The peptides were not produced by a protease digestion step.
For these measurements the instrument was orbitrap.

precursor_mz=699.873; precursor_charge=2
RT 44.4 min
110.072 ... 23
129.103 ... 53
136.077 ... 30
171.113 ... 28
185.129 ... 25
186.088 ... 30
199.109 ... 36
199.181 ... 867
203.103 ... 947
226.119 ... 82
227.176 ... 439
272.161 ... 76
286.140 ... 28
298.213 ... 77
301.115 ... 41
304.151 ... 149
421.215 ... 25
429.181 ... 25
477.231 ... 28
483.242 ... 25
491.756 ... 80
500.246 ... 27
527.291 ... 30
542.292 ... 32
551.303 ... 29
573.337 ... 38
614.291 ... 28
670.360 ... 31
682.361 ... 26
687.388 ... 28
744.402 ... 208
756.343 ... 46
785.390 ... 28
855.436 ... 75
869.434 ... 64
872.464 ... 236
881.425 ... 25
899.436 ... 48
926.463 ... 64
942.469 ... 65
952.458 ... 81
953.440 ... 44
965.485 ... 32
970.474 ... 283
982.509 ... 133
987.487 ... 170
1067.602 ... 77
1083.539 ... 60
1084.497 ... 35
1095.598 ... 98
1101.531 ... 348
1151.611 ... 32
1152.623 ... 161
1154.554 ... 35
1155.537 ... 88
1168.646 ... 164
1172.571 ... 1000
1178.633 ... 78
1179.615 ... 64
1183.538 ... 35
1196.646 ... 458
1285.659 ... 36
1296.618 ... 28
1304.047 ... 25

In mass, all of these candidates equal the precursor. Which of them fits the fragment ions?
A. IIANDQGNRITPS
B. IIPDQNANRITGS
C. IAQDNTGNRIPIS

Answer: A (IIANDQGNRITPS). Ion types: b and y; matched: 17 for A, 3 for B and 4 for C.

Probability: 0.99
Peak labels:
internal-TP-CO	171.113
internal-IA	185.129
internal-AN	186.088
internal-TP	199.109
a2	199.181
y2	203.103
b2	227.176
y3-H2O	286.140
b3	298.213
internal-AND	301.115
y3	304.151
b9-NH3 2+	483.242
b9 2+	491.756
b5	527.291
y5	573.337
y6-NH3	670.360
y6	687.388
y7	744.402
y8-NH3	855.436
y8	872.464
b9-NH3	965.485
y9-NH3	970.474
b9	982.509
y9	987.487
a10	1067.602
y10-NH3	1084.497
b10	1095.598
y10	1101.531
y11-H2O	1154.554
y11-NH3	1155.537
a11	1168.646
y11	1172.571
b11-H2O	1178.633
b11-NH3	1179.615
b11	1196.646
y12	1285.659